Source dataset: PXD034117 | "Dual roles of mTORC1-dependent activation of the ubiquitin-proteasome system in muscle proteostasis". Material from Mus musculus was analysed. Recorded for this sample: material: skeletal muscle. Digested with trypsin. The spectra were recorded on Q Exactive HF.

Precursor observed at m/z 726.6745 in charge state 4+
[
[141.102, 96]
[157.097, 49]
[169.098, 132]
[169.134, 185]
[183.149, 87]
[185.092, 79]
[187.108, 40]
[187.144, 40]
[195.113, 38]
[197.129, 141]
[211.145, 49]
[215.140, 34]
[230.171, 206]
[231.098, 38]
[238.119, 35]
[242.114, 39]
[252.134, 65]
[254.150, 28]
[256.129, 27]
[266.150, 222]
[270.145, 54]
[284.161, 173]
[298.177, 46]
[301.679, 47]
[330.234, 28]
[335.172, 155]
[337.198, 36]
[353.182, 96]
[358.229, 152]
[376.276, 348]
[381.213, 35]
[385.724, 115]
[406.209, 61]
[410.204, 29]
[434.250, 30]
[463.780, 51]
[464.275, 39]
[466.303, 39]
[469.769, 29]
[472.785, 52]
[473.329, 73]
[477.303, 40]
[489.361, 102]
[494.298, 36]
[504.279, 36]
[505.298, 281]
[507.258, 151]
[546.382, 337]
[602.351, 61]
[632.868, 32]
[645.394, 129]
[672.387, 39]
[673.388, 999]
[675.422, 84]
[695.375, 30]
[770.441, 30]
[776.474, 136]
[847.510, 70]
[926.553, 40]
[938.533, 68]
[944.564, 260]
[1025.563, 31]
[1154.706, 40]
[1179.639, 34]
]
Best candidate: (tmt)-QFPAPPASATLGVPVSPLPATEGLK(tmt) - 99%
Elemental formula: C129[13C]8H221N29[15N]2O37
Monoisotopic mass: 2902.6574 Da
Intensity explained: 85%
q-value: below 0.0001
Observed mass: 2902.669 Da
Residues the ladder does not order: P6-A7, A9-S16, P17-L18
Marked peaks: 376.276 -> y1, 489.361 -> y2, 546.382 -> y3, 675.422 -> y4, 776.474 -> y5, 847.510 -> y6, 944.564 -> y7, 472.785 -> y7++, 1154.706 -> y9, 358.229 -> b1, 505.298 -> b2, 602.351 -> b3, 673.388 -> b4, 770.441 -> b5, 938.533 -> b7, 1025.563 -> b8, 926.553 -> y7-H2O, 463.780 -> y7-H2O++, 464.275 -> y7-NH3++, 1179.639 -> b10-H2O, 330.234 -> a1, 477.303 -> a2, 645.394 -> a4, 141.102 -> PA-CO internal, 157.097 -> GV internal, 169.098 -> PA internal, 169.134 -> VP-CO internal, 183.149 -> PL-CO internal, 185.092 -> SP internal, 187.108 -> VS internal, 187.144 -> TL-CO internal, 195.113 -> PP internal, 197.129 -> VP internal, 211.145 -> PL internal, 215.140 -> TL internal, 231.098 -> TE internal, 238.119 -> PAS-H2O internal, 252.134 -> PAT-H2O internal, 254.150 -> GVP internal, 256.129 -> PAS internal, 266.150 -> PAP internal, 270.145 -> PAT internal, 284.161 -> PVS internal, 298.177 -> SPL internal, 353.182 -> PPAS internal, 381.213 -> PVSP internal, 494.298 -> PVSPL internal, 230.171 -> whole tag